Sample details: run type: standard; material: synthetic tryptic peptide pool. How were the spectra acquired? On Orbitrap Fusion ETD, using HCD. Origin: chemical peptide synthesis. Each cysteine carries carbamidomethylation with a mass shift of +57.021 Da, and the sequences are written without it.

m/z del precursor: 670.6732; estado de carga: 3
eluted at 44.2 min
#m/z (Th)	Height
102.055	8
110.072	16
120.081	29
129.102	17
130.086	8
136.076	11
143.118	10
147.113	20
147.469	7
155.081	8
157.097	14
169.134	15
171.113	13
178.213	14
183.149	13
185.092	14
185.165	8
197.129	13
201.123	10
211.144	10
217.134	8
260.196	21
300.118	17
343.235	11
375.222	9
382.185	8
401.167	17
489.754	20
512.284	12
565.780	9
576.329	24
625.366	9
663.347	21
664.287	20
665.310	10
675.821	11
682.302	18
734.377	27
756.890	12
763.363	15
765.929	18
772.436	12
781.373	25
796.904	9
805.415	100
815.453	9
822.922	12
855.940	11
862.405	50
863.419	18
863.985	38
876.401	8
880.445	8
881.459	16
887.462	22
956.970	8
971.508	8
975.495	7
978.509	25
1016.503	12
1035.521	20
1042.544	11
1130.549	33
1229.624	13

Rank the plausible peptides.
PSDTPPSVVNEDFLHDLK
Est. probability: 0.90

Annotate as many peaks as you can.
102.055	immonium E
110.072	immonium H
120.081	immonium F
129.102	y1-H2O
130.086	y1-NH3
147.113	y1
157.097	a2
185.092	b2
260.196	y2
300.118	b3
375.222	y3
401.167	b4
512.284	y4
565.780	y9 2+
625.366	y5
664.287	b7-H2O
682.302	b7
756.890	y13 2+
763.363	b8-H2O
772.436	y6
781.373	b8
796.904	y14-NH3 2+
805.415	y14 2+
855.940	y15 2+
880.445	b9
887.462	y7
956.970	y17 2+
1016.503	y8
1130.549	y9
1229.624	y10

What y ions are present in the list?
y1, y2, y3, y4, y5, y6, y7, y8, y9, y10, y13, y14, y15 and y17.

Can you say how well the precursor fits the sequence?
Against the calculated m/z of 670.6653, the error is +11.7 ppm.

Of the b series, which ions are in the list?
b2, b3, b4, b7, b8 and b9.

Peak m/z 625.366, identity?
The annotation at m/z 625.366 is y5, which stands for the last 5 residues (LHDLK), charge 1+.